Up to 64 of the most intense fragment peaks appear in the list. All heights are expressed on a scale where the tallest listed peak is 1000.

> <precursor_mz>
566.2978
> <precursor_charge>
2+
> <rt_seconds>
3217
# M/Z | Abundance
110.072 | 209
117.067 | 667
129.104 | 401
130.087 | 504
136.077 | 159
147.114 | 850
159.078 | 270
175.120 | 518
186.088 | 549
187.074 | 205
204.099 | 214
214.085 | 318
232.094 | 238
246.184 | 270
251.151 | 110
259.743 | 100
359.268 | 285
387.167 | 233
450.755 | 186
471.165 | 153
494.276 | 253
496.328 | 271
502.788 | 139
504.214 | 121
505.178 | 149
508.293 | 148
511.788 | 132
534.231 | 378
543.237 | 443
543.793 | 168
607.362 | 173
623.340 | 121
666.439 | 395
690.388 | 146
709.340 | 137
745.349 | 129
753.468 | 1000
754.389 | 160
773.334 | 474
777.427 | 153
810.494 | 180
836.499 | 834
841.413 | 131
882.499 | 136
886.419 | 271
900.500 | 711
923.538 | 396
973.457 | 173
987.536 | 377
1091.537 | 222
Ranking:
1) [Carbamidomethyl]-SSM[Oxidation]SGLHLVK [medium]
Fragment annotation: 753.468 y7, 147.114 y1, 836.499 y8-CH4SO, 900.500 y8, 117.067 a1, 130.087 y1-NH3, 773.334 b7, 129.104 y1-H2O, 923.538 y9-CH4SO, 666.439 y6, 987.536 y9, 214.085 b2-H2O, 359.268 y3, 496.328 y4, 886.419 b8, 246.184 y2, 494.276 y9++, 232.094 b2, 387.167 b7++, 204.099 a2, 110.072 Imm-H, 450.755 y8++, 505.178 b5-H2O, 882.499 y8-H2O, 251.151 int. LH

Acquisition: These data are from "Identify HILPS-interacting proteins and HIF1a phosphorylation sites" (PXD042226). Source organism: Homo sapiens. The sample: material: RNA pull-down eluate; treatment: bait: biotinylated antisense HILPS RNA (control). Proteins were cut into peptides with trypsin. Instrument: Q Exactive (fragmentation by HCD).